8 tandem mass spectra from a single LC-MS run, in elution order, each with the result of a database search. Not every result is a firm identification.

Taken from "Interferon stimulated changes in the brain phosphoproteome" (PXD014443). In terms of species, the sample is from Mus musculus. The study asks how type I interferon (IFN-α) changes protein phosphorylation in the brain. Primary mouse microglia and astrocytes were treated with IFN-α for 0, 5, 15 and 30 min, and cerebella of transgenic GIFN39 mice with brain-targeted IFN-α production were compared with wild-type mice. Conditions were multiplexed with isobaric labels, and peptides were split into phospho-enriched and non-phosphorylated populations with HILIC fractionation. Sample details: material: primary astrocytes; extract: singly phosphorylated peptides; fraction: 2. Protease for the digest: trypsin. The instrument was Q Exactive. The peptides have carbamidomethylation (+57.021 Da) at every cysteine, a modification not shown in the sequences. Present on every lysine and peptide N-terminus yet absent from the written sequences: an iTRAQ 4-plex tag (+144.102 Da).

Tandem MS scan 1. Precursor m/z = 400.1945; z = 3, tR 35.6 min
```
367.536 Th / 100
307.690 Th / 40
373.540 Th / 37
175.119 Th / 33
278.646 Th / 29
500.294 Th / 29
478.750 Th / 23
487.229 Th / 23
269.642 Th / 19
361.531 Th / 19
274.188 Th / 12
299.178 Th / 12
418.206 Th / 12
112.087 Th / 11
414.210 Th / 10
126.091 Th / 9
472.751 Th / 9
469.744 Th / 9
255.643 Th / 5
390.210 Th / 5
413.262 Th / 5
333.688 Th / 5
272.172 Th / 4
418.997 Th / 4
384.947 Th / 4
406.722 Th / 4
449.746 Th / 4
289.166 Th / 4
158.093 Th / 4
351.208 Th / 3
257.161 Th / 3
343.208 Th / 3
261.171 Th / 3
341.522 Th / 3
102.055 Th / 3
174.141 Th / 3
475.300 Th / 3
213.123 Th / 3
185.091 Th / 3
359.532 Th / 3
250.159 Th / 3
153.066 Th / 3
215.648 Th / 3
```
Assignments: 175.119 [y1] | 274.188 [y2] | 215.648 [y3^2] | 307.690 [y5^2] | 289.166 [b2] | 418.206 [b3] | 158.093 [y1-NH3] | 257.161 [y2-NH3] | 413.262 [y3-NH3] | 500.294 [y4-NH3] | 250.159 [y4-H2O^2] | 299.178 [y5-NH3^2] | 406.722 [y7-H3PO4^2] | 487.229 [b4-H3PO4] | 414.210 [b7-H3PO4^2] | 261.171 [a2] | 390.210 [a3] | 367.536 [p-H3PO4^3] | 185.091 [int PS] | 343.208 [int SRV] | 102.055 [imm E] | 112.087 [imm R-NH3]
Rank 1: GSES(ph)PSRVR, 99%

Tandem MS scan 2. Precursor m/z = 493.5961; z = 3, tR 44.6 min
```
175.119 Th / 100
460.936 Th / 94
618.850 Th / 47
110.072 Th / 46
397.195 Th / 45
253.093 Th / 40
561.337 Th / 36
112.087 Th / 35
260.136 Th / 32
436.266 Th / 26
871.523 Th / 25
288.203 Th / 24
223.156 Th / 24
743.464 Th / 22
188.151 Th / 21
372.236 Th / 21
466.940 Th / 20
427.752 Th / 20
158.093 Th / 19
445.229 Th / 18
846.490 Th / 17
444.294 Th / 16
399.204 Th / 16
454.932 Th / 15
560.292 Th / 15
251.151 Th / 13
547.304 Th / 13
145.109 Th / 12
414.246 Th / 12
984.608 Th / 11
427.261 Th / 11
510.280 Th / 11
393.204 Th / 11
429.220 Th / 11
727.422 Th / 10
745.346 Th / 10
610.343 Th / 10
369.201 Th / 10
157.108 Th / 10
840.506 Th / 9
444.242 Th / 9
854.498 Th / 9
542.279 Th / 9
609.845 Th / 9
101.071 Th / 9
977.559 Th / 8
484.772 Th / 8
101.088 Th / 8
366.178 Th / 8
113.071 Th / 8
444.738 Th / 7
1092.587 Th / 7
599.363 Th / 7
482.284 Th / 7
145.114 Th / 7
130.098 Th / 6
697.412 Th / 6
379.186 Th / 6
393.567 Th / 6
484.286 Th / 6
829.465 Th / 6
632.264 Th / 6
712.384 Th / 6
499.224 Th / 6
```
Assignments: 175.119 [y1] | 288.203 [y2] | 260.136 [b1] | 397.195 [b2] | 510.280 [b3] | 484.286 [b6^2] | 157.108 [y1-H2O] | 158.093 [y1-NH3] | 414.246 [y4-H3PO4] | 743.464 [y6-H3PO4] | 372.236 [y6-H3PO4^2] | 871.523 [y7-H3PO4] | 436.266 [y7-H3PO4^2] | 984.608 [y8-H3PO4] | 561.337 [y9-H3PO4^2] | 379.186 [b2-H2O] | 547.304 [b8-H3PO4^2] | 369.201 [a2] | 482.284 [a3] | 460.936 [p-H3PO4^3] | 223.156 [int HI-CO] | 251.151 [int HI] | 101.071 [imm Q] | 110.072 [imm H] | 112.087 [imm R-NH3] | 145.109 [intact tag]
Rank 1: DHIQGKGS(ph)IR, 99%

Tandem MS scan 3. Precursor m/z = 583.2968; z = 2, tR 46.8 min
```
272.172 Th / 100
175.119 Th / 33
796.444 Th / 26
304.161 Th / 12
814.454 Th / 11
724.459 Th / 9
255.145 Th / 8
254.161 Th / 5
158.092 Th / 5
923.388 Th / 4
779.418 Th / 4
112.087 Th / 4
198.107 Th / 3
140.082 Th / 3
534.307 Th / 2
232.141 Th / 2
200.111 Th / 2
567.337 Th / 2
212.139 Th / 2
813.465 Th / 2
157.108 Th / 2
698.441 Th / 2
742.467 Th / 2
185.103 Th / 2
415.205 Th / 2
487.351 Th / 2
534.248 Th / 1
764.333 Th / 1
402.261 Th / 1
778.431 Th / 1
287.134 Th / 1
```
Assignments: 175.119 [y1] | 272.172 [y2] | 764.333 [y6] | 402.261 [b2] | 157.108 [y1-H2O] | 158.092 [y1-NH3] | 254.161 [y2-H2O] | 255.145 [y2-NH3] | 796.444 [b6-H3PO4] | 487.351 [a3] | 534.307 [p-H3PO4^2] | 112.087 [imm R-NH3]
Rank 1: RTLS(ph)PDPR, 90%

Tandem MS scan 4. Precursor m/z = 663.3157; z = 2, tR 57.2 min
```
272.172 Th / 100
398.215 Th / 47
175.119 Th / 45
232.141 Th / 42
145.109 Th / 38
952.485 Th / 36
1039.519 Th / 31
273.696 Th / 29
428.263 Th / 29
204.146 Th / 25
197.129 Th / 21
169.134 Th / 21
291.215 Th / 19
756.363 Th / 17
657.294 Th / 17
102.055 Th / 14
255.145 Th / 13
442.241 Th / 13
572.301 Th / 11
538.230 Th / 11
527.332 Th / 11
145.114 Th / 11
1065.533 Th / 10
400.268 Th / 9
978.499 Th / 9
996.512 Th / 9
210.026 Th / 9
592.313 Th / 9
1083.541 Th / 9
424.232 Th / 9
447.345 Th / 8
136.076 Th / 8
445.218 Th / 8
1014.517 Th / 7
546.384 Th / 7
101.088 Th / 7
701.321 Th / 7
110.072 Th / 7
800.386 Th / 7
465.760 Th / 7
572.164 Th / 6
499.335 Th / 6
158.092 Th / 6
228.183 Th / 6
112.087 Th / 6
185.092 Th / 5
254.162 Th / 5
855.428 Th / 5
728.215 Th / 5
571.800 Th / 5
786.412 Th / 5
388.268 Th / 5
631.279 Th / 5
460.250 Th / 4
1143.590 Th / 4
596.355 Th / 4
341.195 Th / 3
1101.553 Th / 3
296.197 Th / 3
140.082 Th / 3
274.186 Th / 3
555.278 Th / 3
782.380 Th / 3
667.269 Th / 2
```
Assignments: 175.119 [y1] | 272.172 [y2] | 232.141 [b1] | 428.263 [b3] | 527.332 [b4] | 786.412 [b7] | 158.092 [y1-NH3] | 254.162 [y2-H2O] | 255.145 [y2-NH3] | 341.195 [y3-H3PO4] | 442.241 [y4-H3PO4] | 701.321 [y7-H3PO4] | 800.386 [y8-H3PO4] | 996.512 [y10-H3PO4] | 596.355 [b5-H2O] | 204.146 [a1] | 400.268 [a3] | 499.335 [a4] | 296.197 [int PVV] | 555.278 [int PVVSGD] | 112.087 [imm R-NH3] | 145.109 [intact tag]
Rank 1: SPVVSGDTS(ph)PR, 95%

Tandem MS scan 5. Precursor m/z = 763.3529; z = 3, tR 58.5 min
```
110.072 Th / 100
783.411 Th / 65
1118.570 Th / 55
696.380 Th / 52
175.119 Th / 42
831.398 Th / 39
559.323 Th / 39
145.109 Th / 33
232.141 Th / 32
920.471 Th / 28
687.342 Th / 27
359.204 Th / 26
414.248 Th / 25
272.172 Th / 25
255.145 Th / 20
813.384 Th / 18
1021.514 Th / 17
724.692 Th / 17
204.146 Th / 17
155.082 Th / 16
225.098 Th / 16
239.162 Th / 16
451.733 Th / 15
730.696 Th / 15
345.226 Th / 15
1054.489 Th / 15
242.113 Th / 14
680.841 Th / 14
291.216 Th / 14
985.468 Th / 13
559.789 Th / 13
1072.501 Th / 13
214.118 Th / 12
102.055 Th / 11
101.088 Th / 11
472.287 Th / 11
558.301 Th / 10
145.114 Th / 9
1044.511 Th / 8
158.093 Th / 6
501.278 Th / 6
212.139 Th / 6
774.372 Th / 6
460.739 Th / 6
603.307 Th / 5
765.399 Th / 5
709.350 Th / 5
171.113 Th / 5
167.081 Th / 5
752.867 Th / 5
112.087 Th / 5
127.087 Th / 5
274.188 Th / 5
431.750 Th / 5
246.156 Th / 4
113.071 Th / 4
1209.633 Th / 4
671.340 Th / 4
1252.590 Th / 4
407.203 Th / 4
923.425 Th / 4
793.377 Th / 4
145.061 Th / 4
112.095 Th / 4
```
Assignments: 175.119 [y1] | 272.172 [y2] | 359.204 [y3] | 472.287 [y4] | 559.323 [y5] | 696.380 [y6] | 783.411 [y7] | 920.471 [y8] | 460.739 [y8^2] | 1021.514 [y9] | 1118.570 [y10] | 559.789 [y10^2] | 603.307 [y11^2] | 232.141 [b1] | 345.226 [b2] | 158.093 [y1-NH3] | 255.145 [y2-NH3] | 765.399 [y7-H2O] | 451.733 [y8-H2O^2] | 671.340 [y13-H2O^2] | 923.425 [y19-H3PO4^2] | 414.248 [b3-H3PO4] | 501.278 [b4-H3PO4] | 558.301 [b5-H3PO4] | 687.342 [b6-H3PO4] | 774.372 [b7-H3PO4] | 831.398 [b8-H3PO4] | 985.468 [b10-H3PO4] | 1072.501 [b11-H3PO4] | 204.146 [a1] | 730.696 [p-H3PO4^3] | 127.087 [int GP-CO] | 145.061 [int SG] | 155.082 [int GP] | 225.098 [int HS] | 242.113 [int SGP] | 102.055 [imm E] | 110.072 [imm H] | 112.087 [imm R-NH3] | 145.109 [intact tag]
Rank 1: SLS(ph)SGESGPGSPTHSHSLSPR, 75%; SLSS(ph)GESGPGSPTHSHSLSPR, 20%
The doubt is over which residue is modified.

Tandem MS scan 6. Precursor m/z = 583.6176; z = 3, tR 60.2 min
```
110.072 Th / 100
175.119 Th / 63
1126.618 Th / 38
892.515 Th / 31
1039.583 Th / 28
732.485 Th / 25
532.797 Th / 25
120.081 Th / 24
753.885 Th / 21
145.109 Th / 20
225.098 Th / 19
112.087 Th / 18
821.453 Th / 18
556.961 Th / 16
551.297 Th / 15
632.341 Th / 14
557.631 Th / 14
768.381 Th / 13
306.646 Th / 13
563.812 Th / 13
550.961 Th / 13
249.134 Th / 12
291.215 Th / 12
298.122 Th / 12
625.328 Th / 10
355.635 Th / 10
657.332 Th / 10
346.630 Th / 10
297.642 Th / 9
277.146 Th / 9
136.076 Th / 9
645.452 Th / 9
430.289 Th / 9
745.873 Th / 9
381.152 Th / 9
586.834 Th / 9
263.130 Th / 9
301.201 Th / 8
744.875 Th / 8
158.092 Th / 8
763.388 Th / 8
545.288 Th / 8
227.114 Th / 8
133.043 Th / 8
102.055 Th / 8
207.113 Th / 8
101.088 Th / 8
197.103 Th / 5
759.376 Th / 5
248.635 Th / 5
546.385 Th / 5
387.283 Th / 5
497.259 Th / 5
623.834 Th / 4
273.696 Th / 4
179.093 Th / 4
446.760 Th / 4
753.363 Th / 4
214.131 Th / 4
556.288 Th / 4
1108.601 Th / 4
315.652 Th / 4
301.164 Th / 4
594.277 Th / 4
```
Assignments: 175.119 [y1] | 546.385 [y3] | 273.696 [y3^2] | 645.452 [y4] | 732.485 [y5] | 892.515 [y6] | 446.760 [y6^2] | 1039.583 [y7] | 1126.618 [y8] | 563.812 [y8^2] | 632.341 [y9^2] | 355.635 [b5^2] | 158.092 [y1-NH3] | 430.289 [y2-NH3] | 1108.601 [y8-H2O] | 623.834 [y9-NH3^2] | 301.164 [b2-H3PO4] | 263.130 [b4-H3PO4^2] | 306.646 [b5-H3PO4^2] | 346.630 [b5-H2O^2] | 550.961 [p-H3PO4^3] | 197.103 [int SH-CO] | 225.098 [int SH] | 110.072 [imm H] | 112.087 [imm R-NH3] | 120.081 [imm F] | 133.043 [imm C(cam)] | 145.109 [intact tag] | 551.297 [p-H3PO4^3+i]
Rank 1: S(ph)SSHSFCSVVKR, 80%; SS(ph)SHSFCSVVKR, 10%; SSS(ph)HSFCSVVKR, 5%
The doubt is over which residue is modified.

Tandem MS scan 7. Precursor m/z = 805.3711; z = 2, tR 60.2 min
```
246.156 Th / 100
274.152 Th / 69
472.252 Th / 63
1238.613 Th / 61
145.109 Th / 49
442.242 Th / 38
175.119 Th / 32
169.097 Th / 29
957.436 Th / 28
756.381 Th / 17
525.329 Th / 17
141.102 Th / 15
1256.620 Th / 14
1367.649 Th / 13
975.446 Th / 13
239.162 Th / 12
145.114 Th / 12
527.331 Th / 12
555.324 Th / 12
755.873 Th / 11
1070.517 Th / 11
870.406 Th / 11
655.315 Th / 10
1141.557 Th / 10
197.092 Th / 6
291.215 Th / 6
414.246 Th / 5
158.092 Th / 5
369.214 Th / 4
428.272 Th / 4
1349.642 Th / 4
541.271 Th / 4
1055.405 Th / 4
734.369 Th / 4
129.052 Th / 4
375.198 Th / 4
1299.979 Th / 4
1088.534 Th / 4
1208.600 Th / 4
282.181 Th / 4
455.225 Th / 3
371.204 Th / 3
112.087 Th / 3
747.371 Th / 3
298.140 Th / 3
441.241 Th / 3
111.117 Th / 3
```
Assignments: 175.119 [y1] | 246.156 [y2] | 375.198 [y3] | 472.252 [y4] | 274.152 [b1] | 371.204 [b2] | 442.242 [b3] | 555.324 [b4] | 158.092 [y1-NH3] | 455.225 [y4-NH3] | 541.271 [y5-H3PO4] | 655.315 [y6-H3PO4] | 870.406 [y8-H3PO4] | 957.436 [y9-H3PO4] | 1070.517 [y10-H3PO4] | 1141.557 [y11-H3PO4] | 1238.613 [y12-H3PO4] | 414.246 [a3] | 527.331 [a4] | 756.381 [p-H3PO4^2] | 141.102 [int PA-CO] | 169.097 [int PA] | 282.181 [int PAI] | 298.140 [int PEA] | 369.214 [int PAIS] | 112.087 [imm R-NH3] | 145.109 [intact tag]
Rank 1: EPAISSQNS(ph)PEAR, 98%

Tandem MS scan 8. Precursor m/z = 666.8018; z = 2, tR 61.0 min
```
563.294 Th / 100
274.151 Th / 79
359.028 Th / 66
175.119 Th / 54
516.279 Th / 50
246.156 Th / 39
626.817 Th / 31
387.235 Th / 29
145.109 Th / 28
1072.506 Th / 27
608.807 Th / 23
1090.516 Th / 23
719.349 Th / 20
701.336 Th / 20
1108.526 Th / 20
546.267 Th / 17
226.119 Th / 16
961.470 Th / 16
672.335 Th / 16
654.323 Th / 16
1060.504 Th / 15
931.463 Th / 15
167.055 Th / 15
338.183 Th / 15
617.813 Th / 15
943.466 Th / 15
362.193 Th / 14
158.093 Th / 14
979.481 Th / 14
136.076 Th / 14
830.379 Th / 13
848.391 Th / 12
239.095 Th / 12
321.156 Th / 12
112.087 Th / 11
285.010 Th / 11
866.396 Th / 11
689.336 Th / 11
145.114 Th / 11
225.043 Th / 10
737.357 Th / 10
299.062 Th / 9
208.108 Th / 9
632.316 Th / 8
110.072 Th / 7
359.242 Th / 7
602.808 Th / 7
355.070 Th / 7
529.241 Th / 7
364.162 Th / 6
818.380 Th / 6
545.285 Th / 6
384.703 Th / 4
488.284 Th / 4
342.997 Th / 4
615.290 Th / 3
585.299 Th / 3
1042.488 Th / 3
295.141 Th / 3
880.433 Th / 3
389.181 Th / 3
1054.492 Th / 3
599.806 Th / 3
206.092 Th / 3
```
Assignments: 175.119 [y1] | 338.183 [y2] | 563.294 [y4] | 274.151 [b1] | 387.235 [b2] | 516.279 [b3] | 158.093 [y1-NH3] | 321.156 [y2-NH3] | 545.285 [y4-H2O] | 546.267 [y4-NH3] | 632.316 [y5-H3PO4] | 719.349 [y6-H3PO4] | 848.391 [y7-H3PO4] | 961.470 [y8-H3PO4] | 585.299 [b4-H2O] | 672.335 [b5-H3PO4] | 1060.504 [b8-H3PO4] | 246.156 [a1] | 359.242 [a2] | 488.284 [a3] | 617.813 [p-H3PO4^2] | 226.119 [int PQ] | 389.181 [int PQY] | 112.087 [imm R-NH3] | 136.076 [imm Y] | 145.109 [intact tag]
Rank 1: EIESS(ph)PQYR, 98%